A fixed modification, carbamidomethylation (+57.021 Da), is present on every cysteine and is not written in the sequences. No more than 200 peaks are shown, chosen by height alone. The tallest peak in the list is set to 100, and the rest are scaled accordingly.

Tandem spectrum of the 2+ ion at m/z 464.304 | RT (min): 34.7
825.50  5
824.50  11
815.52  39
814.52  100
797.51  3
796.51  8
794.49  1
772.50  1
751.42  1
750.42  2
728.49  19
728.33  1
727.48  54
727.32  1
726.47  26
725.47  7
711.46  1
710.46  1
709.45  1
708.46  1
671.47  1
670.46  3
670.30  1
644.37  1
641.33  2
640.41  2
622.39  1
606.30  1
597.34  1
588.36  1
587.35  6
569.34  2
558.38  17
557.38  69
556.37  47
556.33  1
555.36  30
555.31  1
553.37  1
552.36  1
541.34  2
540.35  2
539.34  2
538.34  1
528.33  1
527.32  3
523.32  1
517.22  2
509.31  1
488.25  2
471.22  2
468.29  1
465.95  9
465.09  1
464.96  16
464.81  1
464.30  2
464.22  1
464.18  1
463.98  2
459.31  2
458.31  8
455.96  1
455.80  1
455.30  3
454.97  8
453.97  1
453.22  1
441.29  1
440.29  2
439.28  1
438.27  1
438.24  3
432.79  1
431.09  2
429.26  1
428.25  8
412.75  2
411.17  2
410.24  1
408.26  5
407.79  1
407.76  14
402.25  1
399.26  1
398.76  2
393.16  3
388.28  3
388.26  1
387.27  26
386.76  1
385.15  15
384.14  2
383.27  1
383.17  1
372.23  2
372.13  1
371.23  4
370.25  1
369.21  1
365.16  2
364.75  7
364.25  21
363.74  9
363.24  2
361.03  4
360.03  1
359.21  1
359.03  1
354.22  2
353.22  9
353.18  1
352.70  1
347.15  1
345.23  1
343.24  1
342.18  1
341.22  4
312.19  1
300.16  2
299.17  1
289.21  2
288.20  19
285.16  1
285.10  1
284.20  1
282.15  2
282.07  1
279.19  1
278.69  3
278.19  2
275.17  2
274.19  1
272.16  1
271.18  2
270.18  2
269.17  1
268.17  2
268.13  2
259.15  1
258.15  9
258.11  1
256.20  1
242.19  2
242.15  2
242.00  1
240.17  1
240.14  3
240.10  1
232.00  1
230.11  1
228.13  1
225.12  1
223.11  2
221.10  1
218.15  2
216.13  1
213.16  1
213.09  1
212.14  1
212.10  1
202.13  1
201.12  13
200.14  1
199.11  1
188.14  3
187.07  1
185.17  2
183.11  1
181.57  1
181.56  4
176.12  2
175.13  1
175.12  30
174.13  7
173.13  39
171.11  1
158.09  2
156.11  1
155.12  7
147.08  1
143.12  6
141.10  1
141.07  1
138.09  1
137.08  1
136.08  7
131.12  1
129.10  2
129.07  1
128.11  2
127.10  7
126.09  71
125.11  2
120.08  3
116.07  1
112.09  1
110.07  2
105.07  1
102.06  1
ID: LSK[+42.0106]K[+42.0106]VLR
Certainty: good, 90%
Formula: C42H78N12O11; Theoretical neutral mass: 926.5913 Da; Matched intensity: 65%; Backbone bonds with an ion: 6 of 6; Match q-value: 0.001; Neutral mass: 926.593 Da
Assignments:
immonium R-NH3 112.09
immonium K(ac)-NH3 126.09
immonium K(ac)-NH3 isotope 127.10
immonium K(ac) 143.12
y1-NH3 158.09
a2 173.13
a2 isotope 174.13
y1 175.12
a2 2nd isotope 175.13
y1 isotope 176.12
b2-H2O 183.11
internal VL-CO 185.17
b2 201.12
b2 isotope 202.13
internal VL 213.16
internal SK[+42.0106]-H2O 240.14
internal K[+42.0106]V-CO 242.19
internal SK[+42.0106] 258.15
internal SK[+42.0106] isotope 259.15
internal K[+42.0106]V 270.18
y2-NH3 271.18
y2 288.20
y2 isotope 289.21
b5-NH3 2+ 312.19
internal K[+42.0106]K[+42.0106] 341.22
b3-H2O 353.22
b3-H2O isotope 354.22
y5 2+ 364.25
y5 2+ isotope 364.75
y3-NH3 370.25
b3 371.23
b3 isotope 372.23
internal K[+42.0106]VL 383.27
y3 387.27
y3 isotope 388.28
y6-H2O 2+ 398.76
y6-H2O 2+ isotope 399.26
y6 2+ 407.76
y6 2+ isotope 408.26
internal SK[+42.0106]K[+42.0106]-H2O 410.24
internal SK[+42.0106]K[+42.0106] 428.25
internal SK[+42.0106]K[+42.0106] isotope 429.26
internal K[+42.0106]K[+42.0106]V 440.29
internal K[+42.0106]K[+42.0106]V isotope 441.29
prec-H2O 2+ 455.30
prec-H2O 2+ isotope 455.80
prec 2+ 464.30
prec 2+ isotope 464.81
b4-H2O 523.32
internal SK[+42.0106]K[+42.0106]V 527.32
internal SK[+42.0106]K[+42.0106]V isotope 528.33
y4-NH3 540.35
b4 541.34
internal K[+42.0106]K[+42.0106]VL 553.37
y4 557.38
y4 isotope 558.38
b5-H2O 622.39
b5 640.41
y5-NH3 710.46
y5-NH3 isotope 711.46
y5 727.48
y5 isotope 728.49
y6-H2O 796.51
y6-H2O isotope 797.51
y6 814.52
y6 isotope 815.52

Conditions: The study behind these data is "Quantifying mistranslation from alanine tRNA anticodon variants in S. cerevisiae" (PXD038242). Sample source (organism): Saccharomyces cerevisiae. Recorded for this sample: material: cells; medium: medium lacking leucine and uracil. The peptides come from proteins digested with trypsin. MS/MS on Orbitrap Eclipse, fragmentation by HCD.